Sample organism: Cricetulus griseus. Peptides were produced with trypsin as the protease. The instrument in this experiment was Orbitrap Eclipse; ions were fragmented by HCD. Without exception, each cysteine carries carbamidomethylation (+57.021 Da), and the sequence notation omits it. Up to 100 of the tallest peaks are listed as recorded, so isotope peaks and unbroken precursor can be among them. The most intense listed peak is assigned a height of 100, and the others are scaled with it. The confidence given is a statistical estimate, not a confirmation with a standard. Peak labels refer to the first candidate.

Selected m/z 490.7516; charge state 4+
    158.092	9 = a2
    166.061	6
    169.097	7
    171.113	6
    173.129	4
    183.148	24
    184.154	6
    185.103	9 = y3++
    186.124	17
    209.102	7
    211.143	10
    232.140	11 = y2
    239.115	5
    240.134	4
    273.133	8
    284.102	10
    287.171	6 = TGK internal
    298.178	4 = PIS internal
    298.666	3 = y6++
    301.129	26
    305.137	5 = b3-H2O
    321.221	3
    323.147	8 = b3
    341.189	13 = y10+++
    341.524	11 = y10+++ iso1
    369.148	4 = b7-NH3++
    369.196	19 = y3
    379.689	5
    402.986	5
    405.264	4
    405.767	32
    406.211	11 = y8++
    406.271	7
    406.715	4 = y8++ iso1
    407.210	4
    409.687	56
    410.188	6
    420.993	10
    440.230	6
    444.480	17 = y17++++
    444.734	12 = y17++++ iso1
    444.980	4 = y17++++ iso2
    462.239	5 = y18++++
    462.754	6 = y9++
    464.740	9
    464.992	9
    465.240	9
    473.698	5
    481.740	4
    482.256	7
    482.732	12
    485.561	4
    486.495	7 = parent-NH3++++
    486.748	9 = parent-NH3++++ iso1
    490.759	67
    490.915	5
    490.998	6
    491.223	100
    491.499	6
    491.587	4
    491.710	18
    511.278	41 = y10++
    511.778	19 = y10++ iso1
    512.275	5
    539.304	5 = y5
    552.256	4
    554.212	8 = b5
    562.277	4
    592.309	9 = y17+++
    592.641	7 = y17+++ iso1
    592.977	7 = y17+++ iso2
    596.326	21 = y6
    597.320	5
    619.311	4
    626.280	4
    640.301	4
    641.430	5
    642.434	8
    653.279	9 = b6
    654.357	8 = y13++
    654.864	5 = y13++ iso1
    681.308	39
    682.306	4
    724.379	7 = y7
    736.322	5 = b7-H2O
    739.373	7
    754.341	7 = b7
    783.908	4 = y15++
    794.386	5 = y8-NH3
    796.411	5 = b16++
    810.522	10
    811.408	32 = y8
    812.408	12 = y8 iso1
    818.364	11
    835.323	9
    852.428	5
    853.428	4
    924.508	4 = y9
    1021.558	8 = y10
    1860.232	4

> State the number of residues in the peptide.
19 residues in total.

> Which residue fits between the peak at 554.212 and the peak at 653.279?
The spacing comes out at 99.067. That corresponds to valine (V), residue mass 99.068.

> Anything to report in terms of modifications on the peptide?
No reportable modification.

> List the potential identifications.
* NAHACVTGKPISQGGIHGR	secure